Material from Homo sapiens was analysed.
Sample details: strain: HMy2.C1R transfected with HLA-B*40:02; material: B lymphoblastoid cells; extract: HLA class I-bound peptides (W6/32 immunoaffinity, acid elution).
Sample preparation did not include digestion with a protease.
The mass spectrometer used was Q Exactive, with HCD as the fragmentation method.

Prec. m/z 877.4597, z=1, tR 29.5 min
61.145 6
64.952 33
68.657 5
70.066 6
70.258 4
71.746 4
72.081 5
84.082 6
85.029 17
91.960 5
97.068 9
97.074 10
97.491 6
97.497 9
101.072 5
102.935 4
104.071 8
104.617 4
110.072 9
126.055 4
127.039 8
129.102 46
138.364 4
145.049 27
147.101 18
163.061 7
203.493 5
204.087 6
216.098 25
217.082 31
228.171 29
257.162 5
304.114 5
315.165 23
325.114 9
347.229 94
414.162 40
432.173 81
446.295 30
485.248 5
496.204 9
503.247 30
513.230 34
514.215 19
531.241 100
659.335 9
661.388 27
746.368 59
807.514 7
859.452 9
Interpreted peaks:
* 72.081 = immonium V
* 84.082 = immonium K-NH3
* 101.072 = immonium Q
* 216.098 = int SQ
* 217.082 = b2
* 228.171 = int VK
* 304.114 = b3
* 315.165 = int SQV
* 347.229 = y3
* 414.162 = b4-H2O
* 432.173 = b4
* 446.295 = y4
* 503.247 = a5
* 513.230 = b5-H2O
* 514.215 = b5-NH3
* 531.241 = b5
* 659.335 = b6
* 661.388 = y6
* 746.368 = b7
* 859.452 = precursor-H2O
Assignment: SESQVKSL, probability 99%
Modified residues: none | Elemental formula: C36H64N10O15 | Calculated mass: 876.4553 Da | Matched intensity: 69% | Backbone bonds with an ion: 6 of 7 | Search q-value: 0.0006 | Protein match: Serine/threonine-protein phosphatase 2A catalytic subunit alpha isoform (PPP2CA, P67775) | Position in protein: 24-31 | Species: Homo sapiens